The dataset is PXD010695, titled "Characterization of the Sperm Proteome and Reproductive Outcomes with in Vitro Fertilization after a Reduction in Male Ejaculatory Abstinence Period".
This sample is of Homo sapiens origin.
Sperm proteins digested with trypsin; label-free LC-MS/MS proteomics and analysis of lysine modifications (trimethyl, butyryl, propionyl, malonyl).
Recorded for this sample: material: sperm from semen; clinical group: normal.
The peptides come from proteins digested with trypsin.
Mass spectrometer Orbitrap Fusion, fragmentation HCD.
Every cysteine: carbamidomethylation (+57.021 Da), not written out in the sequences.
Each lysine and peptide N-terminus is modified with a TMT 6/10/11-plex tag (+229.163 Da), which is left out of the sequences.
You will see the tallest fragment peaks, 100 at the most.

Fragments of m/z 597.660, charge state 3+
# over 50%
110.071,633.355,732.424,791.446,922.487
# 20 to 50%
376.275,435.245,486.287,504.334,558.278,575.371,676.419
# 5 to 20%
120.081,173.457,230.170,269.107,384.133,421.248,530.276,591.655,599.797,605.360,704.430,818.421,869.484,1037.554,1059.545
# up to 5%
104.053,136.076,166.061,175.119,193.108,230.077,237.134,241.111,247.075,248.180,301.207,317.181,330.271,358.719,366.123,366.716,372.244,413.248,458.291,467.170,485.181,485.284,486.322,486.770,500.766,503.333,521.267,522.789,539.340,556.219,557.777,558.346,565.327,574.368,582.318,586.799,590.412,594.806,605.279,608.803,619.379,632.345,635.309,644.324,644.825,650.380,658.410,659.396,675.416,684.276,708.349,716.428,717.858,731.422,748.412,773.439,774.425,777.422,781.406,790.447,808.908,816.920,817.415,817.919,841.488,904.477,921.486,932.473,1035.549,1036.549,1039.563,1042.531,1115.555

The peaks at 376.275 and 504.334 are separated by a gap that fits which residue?
A residue mass of 128.059, that of glutamine (Q), matches the observed gap of 128.059.

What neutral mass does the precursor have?
The neutral mass is 1789.958 Da, from (m/z − 1.00728) × 3.

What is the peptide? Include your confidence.
AANFVHMDTAQK
Reliability: very high, 99%
Alternatives: none in contention

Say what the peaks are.
104.05 imm. M; 110.07 imm. H; 120.08 imm. F; 230.17 tag ion; 237.13 int(VH); 241.11 int(HM-CO); 247.08 int(MD); 269.11 int(HM); 301.21 b1; 372.24 b2; 376.28 y1; 384.13 int(HMD); 435.25 b6^2; 458.29 a3; 485.18 int(HMDT); 486.29 b3; 486.32 y2-H2O; 500.77 b7^2; 504.33 y2; 521.27 y7-H2O^2; 530.28 y7^2; 558.28 b8^2; 558.35 y3-NH3; 575.37 y3; 591.66 parent-H2O^3; 599.80 b9-H2O^2; 605.36 a4; 608.80 b9^2; 633.36 b4; 644.32 b10^2; 644.83 y9-NH3^2; 658.41 y4-H2O; 659.40 y4-NH3; 676.42 y4; 704.43 a5; 708.35 b11^2; 732.42 b5; 773.44 y5-H2O; 774.43 y5-NH3; 791.45 y5; 841.49 a6; 869.48 b6; 904.48 y6-H2O; 922.49 y6; 1059.55 y7; 1115.56 b8

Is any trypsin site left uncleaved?
No missed sites.